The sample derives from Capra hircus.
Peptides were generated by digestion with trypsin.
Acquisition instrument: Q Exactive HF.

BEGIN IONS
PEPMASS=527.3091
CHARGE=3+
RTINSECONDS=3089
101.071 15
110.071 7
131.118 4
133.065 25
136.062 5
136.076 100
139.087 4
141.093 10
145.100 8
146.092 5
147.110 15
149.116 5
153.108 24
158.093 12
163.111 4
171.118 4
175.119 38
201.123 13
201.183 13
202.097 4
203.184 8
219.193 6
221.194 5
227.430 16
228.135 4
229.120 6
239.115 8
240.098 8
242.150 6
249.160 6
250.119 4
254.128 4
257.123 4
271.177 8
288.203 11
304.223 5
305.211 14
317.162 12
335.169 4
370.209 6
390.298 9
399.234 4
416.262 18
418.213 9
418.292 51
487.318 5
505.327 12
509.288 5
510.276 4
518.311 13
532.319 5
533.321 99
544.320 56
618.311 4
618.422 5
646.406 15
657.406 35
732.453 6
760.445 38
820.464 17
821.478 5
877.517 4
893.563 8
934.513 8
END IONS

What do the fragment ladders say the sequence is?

The precursor sits at m/z 527.3091 with charge 3+, so the neutral mass is 1578.905 Da.

Take water plus a proton (19.018) as the start and read the y series from the C-terminus:
y1 175.119: +156.101 = R
y2 288.203: +113.084 = L/I
y3 416.262: +128.059 = Q
y4 544.320: +128.058 = Q
y5 657.406: +113.086 = L/I
y6 820.464: +163.058 = Y
y7 934.513: +114.049 = N
From the end of the y ladder to the whole peptide (MH+): 645.40 = an unassigned stretch

In the b series, reading runs from the N-terminus and begins at a proton (1.007):
b1 418.292: +417.285 = L/I with the terminal +304.21
b2 533.321: +115.029 = D
b3 646.406: +113.085 = L/I
b4 760.445: +114.039 = N

Matched peptide: [+304.2054]-IDLNYLQQLR. Calculated mass: 1578.904 Da. The mass differences alone cannot distinguish L from I.

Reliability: 0.99
Annotation:
136.076 imm. Y
533.321 b2+
544.320 y4+
418.292 b1+
175.119 y1+
760.445 b4+
657.406 y5+
416.262 y3+
820.464 y6+
646.406 b3+
101.071 imm. Q
305.211 tag ion
201.123 internal DL-CO
505.327 a2+
158.093 y1-NH3+
288.203 y2+
390.298 a1+
934.513 y7+
271.177 y2-NH3+
370.209 internal LQQ
242.150 internal LQ
229.120 internal DL
732.453 a4+
618.422 a3+
228.135 internal LN
399.234 y3-NH3+
257.123 internal QQ